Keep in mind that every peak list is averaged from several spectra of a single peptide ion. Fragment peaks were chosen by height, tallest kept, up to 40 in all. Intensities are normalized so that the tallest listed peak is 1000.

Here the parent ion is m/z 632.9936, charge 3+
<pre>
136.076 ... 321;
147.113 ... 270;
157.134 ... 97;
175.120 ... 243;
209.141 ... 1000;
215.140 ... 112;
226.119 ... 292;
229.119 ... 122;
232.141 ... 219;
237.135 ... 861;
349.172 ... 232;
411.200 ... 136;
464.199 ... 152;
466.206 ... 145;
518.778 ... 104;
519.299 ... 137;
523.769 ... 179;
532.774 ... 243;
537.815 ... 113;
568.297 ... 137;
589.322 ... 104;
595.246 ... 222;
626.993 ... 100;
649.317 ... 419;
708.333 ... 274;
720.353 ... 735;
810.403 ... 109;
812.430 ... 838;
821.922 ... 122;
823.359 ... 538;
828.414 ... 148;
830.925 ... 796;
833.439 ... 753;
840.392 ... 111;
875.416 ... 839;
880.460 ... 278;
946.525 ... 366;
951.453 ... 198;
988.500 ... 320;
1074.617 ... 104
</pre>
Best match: HVGGDELDKLLAGKDSDK
ID confidence: confident, 99%
Mods: none | Chemical formula: C80H133N23O30 | Intensity explained: 67% | From protein: Phosphate-specific transport system accessory protein PhoU (phoU, P0A9K7) | Location: 224-241 | Order taken from the database: G3-D5, G13-K14, S16-D17
Ions assigned:
<pre>
136.076 ... 321 <?>;
147.113 ... 270 <y1+>;
157.134 ... 97 <?>;
175.120 ... 243 <?>;
209.141 ... 1000 <a2+>;
215.140 ... 112 <?>;
226.119 ... 292 <?>;
229.119 ... 122 <internal LD>;
232.141 ... 219 <?>;
237.135 ... 861 <b2+>;
349.172 ... 232 <y3+>;
411.200 ... 136 <?>;
464.199 ... 152 <y4+>;
466.206 ... 145 <b5+>;
518.778 ... 104 <?>;
519.299 ... 137 <?>;
523.769 ... 179 <b10-H2O++>;
532.774 ... 243 <b10++>;
537.815 ... 113 <y10++>;
568.297 ... 137 <?>;
589.322 ... 104 <b11++>;
595.246 ... 222 <b6+>;
626.993 ... 100 <prec-H2O+++>;
649.317 ... 419 <y6+>;
708.333 ... 274 <b7+>;
720.353 ... 735 <y7+>;
810.403 ... 109 <?>;
812.430 ... 838 <?>;
821.922 ... 122 <y16-H2O++>;
823.359 ... 538 <b8+>;
828.414 ... 148 <?>;
830.925 ... 796 <y16++>;
833.439 ... 753 <y8+>;
840.392 ... 111 <?>;
875.416 ... 839 <?>;
880.460 ... 278 <y17++>;
946.525 ... 366 <y9+>;
951.453 ... 198 <b9+>;
988.500 ... 320 <?>;
1074.617 ... 104 <y10+>
</pre>

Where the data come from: Organism: Escherichia coli. Fragmentation used: HCD.